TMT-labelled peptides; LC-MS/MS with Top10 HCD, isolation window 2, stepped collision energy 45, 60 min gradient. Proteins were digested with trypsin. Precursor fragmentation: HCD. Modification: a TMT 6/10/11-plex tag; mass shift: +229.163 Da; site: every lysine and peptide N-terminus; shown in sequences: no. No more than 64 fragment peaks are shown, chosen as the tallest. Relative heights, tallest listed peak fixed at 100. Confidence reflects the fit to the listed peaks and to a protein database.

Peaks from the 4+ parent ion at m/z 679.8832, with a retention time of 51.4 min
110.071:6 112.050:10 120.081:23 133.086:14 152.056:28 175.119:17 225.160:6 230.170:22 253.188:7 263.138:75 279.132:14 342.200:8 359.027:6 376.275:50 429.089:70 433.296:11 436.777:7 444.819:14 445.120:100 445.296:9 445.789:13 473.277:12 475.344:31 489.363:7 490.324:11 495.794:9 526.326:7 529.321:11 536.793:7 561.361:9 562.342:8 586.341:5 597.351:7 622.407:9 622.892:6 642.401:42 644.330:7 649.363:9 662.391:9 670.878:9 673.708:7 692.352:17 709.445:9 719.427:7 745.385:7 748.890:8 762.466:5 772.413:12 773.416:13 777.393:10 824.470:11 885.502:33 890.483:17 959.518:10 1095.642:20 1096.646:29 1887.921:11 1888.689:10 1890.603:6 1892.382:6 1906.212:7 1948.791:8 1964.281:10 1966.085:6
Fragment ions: 376.275 (y1 +K) | 475.344 (y2 +V) | 622.407 (y3 +F) | 709.445 (y4 +S) | 824.470 (y5 +D) | 529.321 (b3 +ADL) | 642.401 (b4 +L) | 120.081 (imm(F)) | 230.170 (whole tag)
Proposed sequence: ADLLPDSDQQALIAVLDSFVK, probability 0.90
PTMs: only the fixed ones
Theoretical neutral mass: 2715.5100 Da
Intensity explained: 21%
Neutral mass: 2715.504 Da
Residues the ladder does not order: A1-L3, P5-L16